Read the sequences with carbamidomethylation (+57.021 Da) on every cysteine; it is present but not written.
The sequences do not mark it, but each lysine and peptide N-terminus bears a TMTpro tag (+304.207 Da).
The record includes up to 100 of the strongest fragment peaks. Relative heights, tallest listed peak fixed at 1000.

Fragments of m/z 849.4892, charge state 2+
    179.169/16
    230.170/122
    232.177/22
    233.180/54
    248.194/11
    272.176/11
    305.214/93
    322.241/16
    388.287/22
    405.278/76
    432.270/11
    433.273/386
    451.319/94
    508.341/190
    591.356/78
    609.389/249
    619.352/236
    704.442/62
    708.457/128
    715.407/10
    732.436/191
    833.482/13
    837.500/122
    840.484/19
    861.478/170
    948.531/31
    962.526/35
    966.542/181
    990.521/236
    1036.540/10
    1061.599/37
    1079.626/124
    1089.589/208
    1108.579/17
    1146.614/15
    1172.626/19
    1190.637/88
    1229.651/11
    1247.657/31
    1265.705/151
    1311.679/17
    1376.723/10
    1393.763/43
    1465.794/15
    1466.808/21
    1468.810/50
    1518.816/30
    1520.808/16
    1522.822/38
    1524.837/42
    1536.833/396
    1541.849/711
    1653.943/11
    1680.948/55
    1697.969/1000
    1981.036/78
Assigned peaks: y1 = 451.319, y2 = 508.341, y3 = 609.389, y4 = 708.457, y5 = 837.500, y6 = 966.542, y7 = 1079.626, y8 = 1265.705, b1 = 433.273, b2 = 619.352, b3 = 732.436, b4 = 861.478, b5 = 990.521, b6 = 1089.589, b7 = 1190.637, b8 = 1247.657, y6-H2O = 948.531, b3-NH3 = 715.407, b7-H2O = 1172.626, b8-H2O = 1229.651, a1 = 405.278, a2 = 591.356, a3 = 704.442, a4 = 833.482, a5 = 962.526, a6 = 1061.599, parent-H2O++ = 840.484, parent = 1697.969, intact tag = 305.214
Interpretation: QWIEEVTGK [99%]
Molecular formula: C65[13C]14H126N14[15N]4O22
Theoretical neutral mass: 1696.9645 Da
Error: -0.4 ppm
Bond coverage: 8 of 8
From protein: Calponin (CNN1, A0A9F2NI02)
Precursor neutral mass: 1696.964 Da
Order not fixed by the main ion series: none

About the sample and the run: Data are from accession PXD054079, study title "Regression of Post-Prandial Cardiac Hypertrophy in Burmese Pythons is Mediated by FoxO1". Sample: Python bivittatus. Digest: trypsin. The instrument was Q Exactive HF-X. Fragment peaks have been charge-reduced to 1+ wherever their charge could be determined.